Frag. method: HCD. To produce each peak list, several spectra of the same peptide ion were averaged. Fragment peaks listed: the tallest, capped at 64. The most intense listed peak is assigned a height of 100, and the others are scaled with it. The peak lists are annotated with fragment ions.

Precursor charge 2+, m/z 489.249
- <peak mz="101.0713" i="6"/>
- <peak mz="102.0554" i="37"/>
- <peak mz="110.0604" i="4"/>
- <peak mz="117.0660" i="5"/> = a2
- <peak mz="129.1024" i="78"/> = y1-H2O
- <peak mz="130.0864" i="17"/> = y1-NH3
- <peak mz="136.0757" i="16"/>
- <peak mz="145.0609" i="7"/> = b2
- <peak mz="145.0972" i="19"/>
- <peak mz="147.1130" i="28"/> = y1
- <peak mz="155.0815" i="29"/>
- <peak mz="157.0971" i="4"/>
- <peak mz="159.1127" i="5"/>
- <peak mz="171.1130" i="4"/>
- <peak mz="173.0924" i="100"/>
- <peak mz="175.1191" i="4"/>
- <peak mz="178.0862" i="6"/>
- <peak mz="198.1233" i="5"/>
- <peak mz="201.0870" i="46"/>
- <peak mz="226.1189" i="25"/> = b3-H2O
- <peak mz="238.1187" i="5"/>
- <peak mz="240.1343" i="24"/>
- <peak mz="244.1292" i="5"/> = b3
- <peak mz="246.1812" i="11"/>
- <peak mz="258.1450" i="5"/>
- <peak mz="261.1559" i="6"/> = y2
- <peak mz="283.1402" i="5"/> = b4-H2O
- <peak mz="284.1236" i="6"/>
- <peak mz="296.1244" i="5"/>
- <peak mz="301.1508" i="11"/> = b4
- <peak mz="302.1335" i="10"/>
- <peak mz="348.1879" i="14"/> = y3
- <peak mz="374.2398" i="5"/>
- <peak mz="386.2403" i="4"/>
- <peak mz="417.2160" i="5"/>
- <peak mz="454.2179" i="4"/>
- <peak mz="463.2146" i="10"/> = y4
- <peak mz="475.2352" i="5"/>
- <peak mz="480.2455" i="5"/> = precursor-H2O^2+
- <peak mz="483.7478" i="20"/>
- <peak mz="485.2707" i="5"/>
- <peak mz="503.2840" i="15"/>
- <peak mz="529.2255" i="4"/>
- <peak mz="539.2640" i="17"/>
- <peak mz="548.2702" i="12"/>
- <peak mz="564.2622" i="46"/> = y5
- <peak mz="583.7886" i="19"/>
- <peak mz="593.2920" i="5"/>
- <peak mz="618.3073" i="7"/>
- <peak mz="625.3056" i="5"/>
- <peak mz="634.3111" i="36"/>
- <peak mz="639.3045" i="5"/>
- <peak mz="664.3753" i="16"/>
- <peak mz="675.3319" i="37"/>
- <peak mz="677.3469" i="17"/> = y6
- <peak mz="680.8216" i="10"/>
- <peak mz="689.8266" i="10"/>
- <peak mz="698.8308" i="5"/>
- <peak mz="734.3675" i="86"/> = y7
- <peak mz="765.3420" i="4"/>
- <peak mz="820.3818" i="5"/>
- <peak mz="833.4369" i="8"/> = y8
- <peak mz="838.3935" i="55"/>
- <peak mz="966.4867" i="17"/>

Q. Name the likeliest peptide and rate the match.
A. GSVGITDSNK
P(correct): 99%

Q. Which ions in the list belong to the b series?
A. b2, b3 and b4.

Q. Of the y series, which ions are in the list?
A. y1, y2, y3, y4, y5, y6, y7 and y8.